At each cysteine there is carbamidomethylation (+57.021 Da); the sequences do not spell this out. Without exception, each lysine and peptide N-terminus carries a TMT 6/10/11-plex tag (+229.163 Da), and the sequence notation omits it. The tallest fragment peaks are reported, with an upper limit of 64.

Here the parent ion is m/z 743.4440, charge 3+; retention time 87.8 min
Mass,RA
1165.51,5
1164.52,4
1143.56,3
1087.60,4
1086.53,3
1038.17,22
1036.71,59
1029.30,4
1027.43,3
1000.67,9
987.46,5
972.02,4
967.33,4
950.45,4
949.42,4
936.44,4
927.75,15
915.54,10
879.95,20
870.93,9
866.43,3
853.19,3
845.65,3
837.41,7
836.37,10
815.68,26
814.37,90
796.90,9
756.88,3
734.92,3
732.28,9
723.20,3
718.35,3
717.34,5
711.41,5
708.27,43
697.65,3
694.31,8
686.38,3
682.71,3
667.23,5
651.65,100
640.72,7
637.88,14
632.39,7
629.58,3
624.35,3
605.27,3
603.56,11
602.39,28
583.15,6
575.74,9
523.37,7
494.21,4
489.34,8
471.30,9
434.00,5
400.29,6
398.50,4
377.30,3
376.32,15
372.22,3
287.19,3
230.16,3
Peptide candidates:
#1 GLAPVQAYLHIPDIIK plus a sodium ion in place of a proton (+21.982 Da), site not determined (90%)
Measured neutral mass: 2227.310 Da
Matched peaks: 287.19 b1 | 372.22 a2 | 376.32 y1 | 377.30 y1 13C | 400.29 b2 | 471.30 b3 | 489.34 y2 | 602.39 y3 | 603.56 y3 13C | 717.34 y10++ | 814.37 b13++ | 836.37 y5 | 837.41 y5 13C | 866.43 b7 | 879.95 y13++

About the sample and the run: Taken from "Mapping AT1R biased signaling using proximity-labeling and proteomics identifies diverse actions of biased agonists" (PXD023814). In terms of species, the sample is from Homo sapiens. Experimental condition: material: cells (streptavidin-enriched proximity-labeled proteins); genotype: doxycycline-inducible AT1R-APEX overexpression; extract: biotin-streptavidin enrichment; method: TMT multiplexed labeling, Orbitrap. The protein sample was treated with trypsin for digestion. Fragmentation mode: CID. MS2 resolution: low (0.5 m/z tolerance).